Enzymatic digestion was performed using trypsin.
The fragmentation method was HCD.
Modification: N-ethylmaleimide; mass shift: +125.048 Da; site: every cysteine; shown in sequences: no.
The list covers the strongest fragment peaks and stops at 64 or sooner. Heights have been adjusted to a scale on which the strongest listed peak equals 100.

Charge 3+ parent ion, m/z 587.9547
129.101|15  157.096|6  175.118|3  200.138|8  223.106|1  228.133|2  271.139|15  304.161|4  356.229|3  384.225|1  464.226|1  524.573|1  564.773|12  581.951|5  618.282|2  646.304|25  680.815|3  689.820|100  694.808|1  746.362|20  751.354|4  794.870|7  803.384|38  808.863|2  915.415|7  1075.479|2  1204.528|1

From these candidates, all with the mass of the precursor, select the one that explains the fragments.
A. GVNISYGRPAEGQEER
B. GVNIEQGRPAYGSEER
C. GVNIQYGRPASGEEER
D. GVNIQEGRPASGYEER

GVNISYGRPAEGQEER (A). The b and y ion matches total 12 for A, 8 for B, 8 for C and 8 for D.

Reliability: almost certain
Peak annotations:
* 175.118 = y1 +R
* 304.161 = y2 +E
* 618.282 = y5 +GQE
* 915.415 = y8 +PAE
* 564.773 = y10^2+ +GR
* 646.304 = y11^2+ +Y
* 689.820 = y12^2+ +S
* 746.362 = y13^2+ +I
* 803.384 = y14^2+ +N
* 157.096 = b2 +GV
* 271.139 = b3 +N
* 384.225 = b4 +I
* 680.815 = y12-18^2+
* 794.870 = y14-17^2+
* 129.101 = a2
* 356.229 = a4
* 581.951 = parent-18^3+
* 200.138 = internal-NI-28
* 228.133 = internal-NI
* 464.226 = internal-SYGR